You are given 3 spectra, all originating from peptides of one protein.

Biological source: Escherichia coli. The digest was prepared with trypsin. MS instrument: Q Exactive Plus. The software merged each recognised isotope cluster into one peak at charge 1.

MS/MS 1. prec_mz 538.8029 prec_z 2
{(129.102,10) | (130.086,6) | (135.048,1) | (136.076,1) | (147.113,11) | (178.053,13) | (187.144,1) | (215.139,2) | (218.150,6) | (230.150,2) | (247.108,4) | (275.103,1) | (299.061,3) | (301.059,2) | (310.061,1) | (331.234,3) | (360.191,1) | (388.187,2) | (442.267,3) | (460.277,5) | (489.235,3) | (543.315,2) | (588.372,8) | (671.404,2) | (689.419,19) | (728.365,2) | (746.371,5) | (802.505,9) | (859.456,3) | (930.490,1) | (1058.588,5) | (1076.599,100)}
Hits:
* [Gln->pyro-Glu]-QYLTKELAK	firm, 99%
Fragment assignments: 129.102 (y1-H2O), 130.086 (y1-NH3), 136.076 (Imm-Y), 147.113 (y1), 187.144 (int LT-CO), 215.139 (int LT), 218.150 (y2), 230.150 (int TK), 247.108 (a2), 275.103 (b2), 331.234 (y3), 360.191 (a3), 388.187 (b3), 442.267 (y4-H2O), 460.277 (y4), 489.235 (b4), 588.372 (y5), 671.404 (y6-H2O), 689.419 (y6), 728.365 (b6-H2O), 746.371 (b6), 802.505 (y7), 859.456 (b7), 930.490 (b8), 1076.599 (precursor)

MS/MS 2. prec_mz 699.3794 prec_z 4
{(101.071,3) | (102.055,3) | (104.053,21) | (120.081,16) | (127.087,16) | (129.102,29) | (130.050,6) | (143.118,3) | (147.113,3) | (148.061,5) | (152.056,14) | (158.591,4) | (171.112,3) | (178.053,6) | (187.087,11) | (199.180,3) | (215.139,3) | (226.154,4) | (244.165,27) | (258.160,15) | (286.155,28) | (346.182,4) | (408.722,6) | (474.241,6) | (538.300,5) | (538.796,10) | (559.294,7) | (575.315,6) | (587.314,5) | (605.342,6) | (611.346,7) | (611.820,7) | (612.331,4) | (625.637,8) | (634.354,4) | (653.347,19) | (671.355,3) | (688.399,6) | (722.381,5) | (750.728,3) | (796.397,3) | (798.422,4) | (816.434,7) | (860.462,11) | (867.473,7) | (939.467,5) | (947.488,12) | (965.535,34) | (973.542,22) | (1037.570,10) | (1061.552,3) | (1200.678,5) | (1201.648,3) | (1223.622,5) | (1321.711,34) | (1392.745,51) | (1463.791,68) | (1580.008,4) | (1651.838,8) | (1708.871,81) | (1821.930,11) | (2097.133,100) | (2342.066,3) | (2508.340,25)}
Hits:
* VWIFKGEILGGMAAVEQPEKPAAQPK	firm, 99%
Fragment assignments: 101.071 (Imm-Q), 102.055 (Imm-E), 104.053 (Imm-M), 120.081 (Imm-F), 129.102 (y1-H2O), 143.118 (int LG-CO), 147.113 (y1), 171.112 (int LG), 226.154 (y2-H2O), 244.165 (y2), 258.160 (a2), 286.155 (b2), 538.300 (y10-H2O²⁺), 538.796 (y10-NH3²⁺), 611.346 (y6), 611.820 (y11²⁺), 860.462 (b7), 965.535 (y9), 973.542 (b8), 1200.678 (b11), 1321.711 (y12), 1392.745 (y13), 1463.791 (y14), 1651.838 (y16), 1708.871 (y17), 1821.930 (y18)

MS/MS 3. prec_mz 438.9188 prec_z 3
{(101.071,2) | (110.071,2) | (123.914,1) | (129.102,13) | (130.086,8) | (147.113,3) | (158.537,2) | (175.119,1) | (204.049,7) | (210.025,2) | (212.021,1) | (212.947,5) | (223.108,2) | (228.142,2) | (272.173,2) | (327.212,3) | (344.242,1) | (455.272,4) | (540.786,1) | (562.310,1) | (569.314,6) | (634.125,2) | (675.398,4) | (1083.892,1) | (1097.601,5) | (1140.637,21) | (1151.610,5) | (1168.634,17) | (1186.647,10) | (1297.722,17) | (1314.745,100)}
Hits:
* RAVQNAMRLGAK	firm, 99%
Fragment assignments: 101.071 (Imm-Q), 129.102 (y1-H2O), 130.086 (y1-NH3), 147.113 (y1), 228.142 (b2), 327.212 (b3), 455.272 (b4), 540.786 (b10-NH3²⁺), 569.314 (b5), 675.398 (y6), 1097.601 (b10), 1140.637 (a11), 1151.610 (b11-NH3), 1168.634 (b11), 1314.745 (precursor)

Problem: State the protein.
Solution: Small ribosomal subunit protein uS3 (rpsC, P0A7V5).

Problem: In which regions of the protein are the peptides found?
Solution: QYLTKELAK (41-49), RAVQNAMRLGAK (136-147), VWIFKGEILGGMAAVEQPEKPAAQPK (200-225).

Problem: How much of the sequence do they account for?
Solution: Coverage 20% (47/233 residues).